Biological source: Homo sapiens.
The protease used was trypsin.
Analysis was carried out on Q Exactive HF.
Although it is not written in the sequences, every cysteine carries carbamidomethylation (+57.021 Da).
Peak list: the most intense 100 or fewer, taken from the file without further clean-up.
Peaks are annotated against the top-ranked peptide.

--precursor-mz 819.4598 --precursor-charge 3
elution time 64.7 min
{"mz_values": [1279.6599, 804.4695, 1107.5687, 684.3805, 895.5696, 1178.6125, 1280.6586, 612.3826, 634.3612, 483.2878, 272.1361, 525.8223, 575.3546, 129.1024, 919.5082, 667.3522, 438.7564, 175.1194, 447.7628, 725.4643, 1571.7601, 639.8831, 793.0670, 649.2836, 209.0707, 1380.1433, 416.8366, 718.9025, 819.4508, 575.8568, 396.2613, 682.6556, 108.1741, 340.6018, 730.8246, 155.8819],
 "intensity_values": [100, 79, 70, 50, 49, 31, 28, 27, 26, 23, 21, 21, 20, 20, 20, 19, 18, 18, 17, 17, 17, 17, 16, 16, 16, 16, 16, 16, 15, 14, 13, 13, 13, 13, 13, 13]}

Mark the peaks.
y1 = 175.1194 | y6 = 634.3612 | y8 = 804.4695 | y9 = 919.5082 | y11 = 1107.5687 | y12 = 1178.6125 | y13 = 1279.6599 | b2 = 272.1361 | b6 = 667.3522 | b8 2+ = 447.7628 | b9 2+ = 483.2878 | b12 2+ = 639.8831 | b14 2+ = 718.9025 | b8-H2O 2+ = 438.7564 | y13 M+1 = 1280.6586

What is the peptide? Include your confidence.
RDPLANKVALVTASTDGIGFAIAR (confident, 99%)

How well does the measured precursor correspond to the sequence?
theoretical_mz=819.4588; error=+1.2 ppm.

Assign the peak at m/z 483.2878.
mz=483.2878; ion=b9 2+; description=the first 9 residues (RDPLANKVA), charge 2+